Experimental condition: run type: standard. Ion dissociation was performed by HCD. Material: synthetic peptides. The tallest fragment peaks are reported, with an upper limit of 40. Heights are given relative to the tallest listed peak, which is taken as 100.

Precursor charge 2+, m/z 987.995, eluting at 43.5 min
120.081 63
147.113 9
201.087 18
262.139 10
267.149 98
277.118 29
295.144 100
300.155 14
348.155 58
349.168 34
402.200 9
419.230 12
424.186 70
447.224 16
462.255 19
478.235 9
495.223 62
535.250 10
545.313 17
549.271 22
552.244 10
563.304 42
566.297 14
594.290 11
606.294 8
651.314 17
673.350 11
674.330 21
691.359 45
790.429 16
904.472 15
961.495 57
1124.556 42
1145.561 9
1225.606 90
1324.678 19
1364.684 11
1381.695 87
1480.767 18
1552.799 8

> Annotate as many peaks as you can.
147.113 y1; 262.139 y2; 349.168 y3; 462.255 y4; 563.304 y5; 691.359 y6; 790.429 y7; 904.472 y8; 961.495 y9; 1124.556 y10; 1225.606 y11; 1324.678 y12; 1381.695 y13; 1480.767 y14; 295.144 b2; 424.186 b3; 495.223 b4; 594.290 b5; 651.314 b6; 673.350 y6-H2O; 674.330 y6-NH3; 267.149 a2; 566.297 a5; 201.087 int EA; 277.118 int FE; 300.155 int EAV; 348.155 int FEA; 447.224 int FEAV; 120.081 immonium F

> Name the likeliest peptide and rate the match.
FFEAVGVTYGNVQTLSDK (confidence 0.99)